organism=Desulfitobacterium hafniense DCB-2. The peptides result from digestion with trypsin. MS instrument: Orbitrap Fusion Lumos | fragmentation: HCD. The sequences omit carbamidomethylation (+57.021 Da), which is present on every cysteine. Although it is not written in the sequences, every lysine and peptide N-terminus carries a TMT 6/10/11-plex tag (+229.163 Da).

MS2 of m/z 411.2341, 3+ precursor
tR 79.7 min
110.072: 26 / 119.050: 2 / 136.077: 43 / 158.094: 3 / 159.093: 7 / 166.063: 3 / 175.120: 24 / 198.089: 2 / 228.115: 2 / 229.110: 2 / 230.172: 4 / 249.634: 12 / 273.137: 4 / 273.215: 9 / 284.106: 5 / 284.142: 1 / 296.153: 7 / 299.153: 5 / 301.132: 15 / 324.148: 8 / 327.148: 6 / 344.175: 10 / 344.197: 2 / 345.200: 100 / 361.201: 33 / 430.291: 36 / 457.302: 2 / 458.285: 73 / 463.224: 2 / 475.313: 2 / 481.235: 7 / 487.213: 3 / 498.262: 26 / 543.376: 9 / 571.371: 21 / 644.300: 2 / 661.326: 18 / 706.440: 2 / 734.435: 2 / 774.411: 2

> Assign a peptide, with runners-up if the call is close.
1) DLIYHWR 99%

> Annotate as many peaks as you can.
H immonium (110.072), Y immonium (136.077), y(1)-NH3+ (158.094), W immonium (159.093), y(1)+ (175.120), cleaved tag (230.172), y(3)++ (249.634), int YH-CO (273.137), int HW-CO (296.153), int YH (301.132), int HW (324.148), y(2)-NH3+ (344.175), b(1)+ (345.200), y(2)+ (361.201), a(2)+ (430.291), b(2)+ (458.285), y(3)-NH3+ (481.235), int YHW (487.213), y(3)+ (498.262), a(3)+ (543.376), b(3)+ (571.371), y(4)-NH3+ (644.300), y(4)+ (661.326), a(4)+ (706.440), b(4)+ (734.435), y(5)+ (774.411)

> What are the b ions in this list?
b1, b2, b3 and b4.

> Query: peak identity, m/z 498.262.
m/z 498.262 is labelled y(3)+, which refers to the last 3 residues (HWR), charge 1+.

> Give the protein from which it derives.
Type III pantothenate kinase (coaX, B8FZE5), residues 21 to 27.

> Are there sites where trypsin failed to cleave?
None were missed.